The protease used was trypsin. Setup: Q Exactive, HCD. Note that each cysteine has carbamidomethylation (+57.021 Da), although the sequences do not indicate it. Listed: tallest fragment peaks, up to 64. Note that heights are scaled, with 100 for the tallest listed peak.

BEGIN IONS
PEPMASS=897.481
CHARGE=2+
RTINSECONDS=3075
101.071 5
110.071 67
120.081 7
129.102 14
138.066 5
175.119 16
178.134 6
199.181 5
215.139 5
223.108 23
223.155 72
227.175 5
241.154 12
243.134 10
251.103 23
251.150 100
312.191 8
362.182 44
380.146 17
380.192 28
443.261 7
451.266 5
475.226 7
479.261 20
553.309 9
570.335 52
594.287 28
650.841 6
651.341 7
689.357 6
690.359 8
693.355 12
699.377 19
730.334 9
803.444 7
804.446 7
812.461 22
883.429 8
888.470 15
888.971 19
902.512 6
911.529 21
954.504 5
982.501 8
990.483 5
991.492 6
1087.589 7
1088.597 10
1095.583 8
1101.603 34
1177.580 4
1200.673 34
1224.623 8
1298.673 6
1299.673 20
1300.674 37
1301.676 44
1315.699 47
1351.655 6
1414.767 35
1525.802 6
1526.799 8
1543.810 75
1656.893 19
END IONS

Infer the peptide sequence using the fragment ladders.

The precursor appears at m/z 897.481 with charge 2+; its neutral mass is 1792.947 Da.

Start at 19.018 (water plus a proton) and follow the y series from the C-terminus:
y1 175.119: +156.101 = R
y 570.335: +395.216 = unidentified residues
y 699.377: +129.042 = E
y 812.461: +113.084 = L/I
y 911.529: +99.068 = V
y 1101.603: +190.074 = W(+3.99)
y 1200.673: +99.070 = V
y 1315.699: +115.026 = D
y 1414.767: +99.068 = V
y 1543.810: +129.043 = E
y 1656.893: +113.083 = L/I
Subtracting the last y ion from MH+: 137.06 = H

From the N-terminus, the b series, with one proton (1.007) as its origin:
b2 251.150: +250.143 = a mass that would fit H + L/I
b3 380.192: +129.042 = E
b4 479.261: +99.069 = V
b5 594.287: +115.026 = D
b6 693.355: +99.068 = V
b7 883.429: +190.074 = W(+3.99)
b8 982.501: +99.072 = V
b9 1095.583: +113.082 = L/I
b10 1224.623: +129.040 = E

Sequence with mass gaps: HLEVDVW(kyn)VLE[395.216]R. Read L as L or I.

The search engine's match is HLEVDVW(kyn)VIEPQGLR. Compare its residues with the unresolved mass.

The gap of 395.216 is PQGL, calculated 395.217.
The peptide's calculated mass is 1792.947 Da.

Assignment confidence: 0.90
Annotation: 175.119 (y1); 570.335 (y5); 699.377 (y6); 812.461 (y7); 911.529 (y8); 1101.603 (y9); 1200.673 (y10); 1315.699 (y11); 1414.767 (y12); 1543.810 (y13); 1656.893 (y14); 251.150 (b2); 380.192 (b3); 479.261 (b4); 594.287 (b5); 693.355 (b6); 883.429 (b7); 982.501 (b8); 1095.583 (b9); 1224.623 (b10); 553.309 (y5-NH3); 1298.673 (y11-NH3); 1525.802 (y13-H2O); 362.182 (b3-H2O); 223.155 (a2); 451.266 (a4); 954.504 (a8); 888.470 (precursor-H2O++); 888.971 (precursor-NH3++); 215.139 (internal LE-CO); 243.134 (internal LE); 101.071 (Q immonium); 110.071 (H immonium); 1526.799 (y13-H2O isotope)